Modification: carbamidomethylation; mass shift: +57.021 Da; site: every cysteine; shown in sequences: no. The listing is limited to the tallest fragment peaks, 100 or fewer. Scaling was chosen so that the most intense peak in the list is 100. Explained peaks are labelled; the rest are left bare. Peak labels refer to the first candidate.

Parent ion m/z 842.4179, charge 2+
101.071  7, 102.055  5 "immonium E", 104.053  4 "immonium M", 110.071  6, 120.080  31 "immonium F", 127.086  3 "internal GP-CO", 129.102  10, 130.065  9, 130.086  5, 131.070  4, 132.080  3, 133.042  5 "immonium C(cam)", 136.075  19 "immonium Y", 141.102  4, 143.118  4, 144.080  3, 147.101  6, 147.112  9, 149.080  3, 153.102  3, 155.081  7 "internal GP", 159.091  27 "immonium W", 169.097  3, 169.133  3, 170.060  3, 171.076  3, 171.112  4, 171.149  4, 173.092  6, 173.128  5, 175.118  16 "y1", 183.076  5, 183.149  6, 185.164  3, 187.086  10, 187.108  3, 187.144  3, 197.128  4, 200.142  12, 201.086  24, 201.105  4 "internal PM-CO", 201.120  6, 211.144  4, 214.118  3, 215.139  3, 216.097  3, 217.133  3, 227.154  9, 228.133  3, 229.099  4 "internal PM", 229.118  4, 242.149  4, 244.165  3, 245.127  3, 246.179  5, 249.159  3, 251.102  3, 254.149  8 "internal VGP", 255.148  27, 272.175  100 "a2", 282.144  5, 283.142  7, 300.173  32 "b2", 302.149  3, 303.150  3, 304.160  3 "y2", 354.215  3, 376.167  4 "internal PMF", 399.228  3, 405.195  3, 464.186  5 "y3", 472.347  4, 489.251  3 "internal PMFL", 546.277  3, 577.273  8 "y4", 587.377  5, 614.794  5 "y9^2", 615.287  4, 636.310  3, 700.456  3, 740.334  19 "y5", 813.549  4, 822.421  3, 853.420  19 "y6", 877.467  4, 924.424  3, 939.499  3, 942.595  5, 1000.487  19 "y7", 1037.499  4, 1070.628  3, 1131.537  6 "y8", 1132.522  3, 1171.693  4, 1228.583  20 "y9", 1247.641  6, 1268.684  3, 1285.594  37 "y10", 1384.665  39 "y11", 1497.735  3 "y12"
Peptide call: WIVGPMFLYLCER (prob. 0.99)
Chemical formula: C80H118N18O18S2 | Calculated monoisotopic mass: 1682.8313 Da | Explained intensity: 56% | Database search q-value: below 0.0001 | Protein match: NADPH oxidase 2 (CYBB, P04839) | Measured neutral mass: 1682.821 Da

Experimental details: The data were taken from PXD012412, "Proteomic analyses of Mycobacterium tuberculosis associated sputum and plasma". The study's record names Mycobacterium tuberculosis and Homo sapiens. Sample conditions: extract: FASP tryptic digest. Protease for the digest: trypsin. Tandem mass spectra were obtained on Q Exactive by means of HCD fragmentation.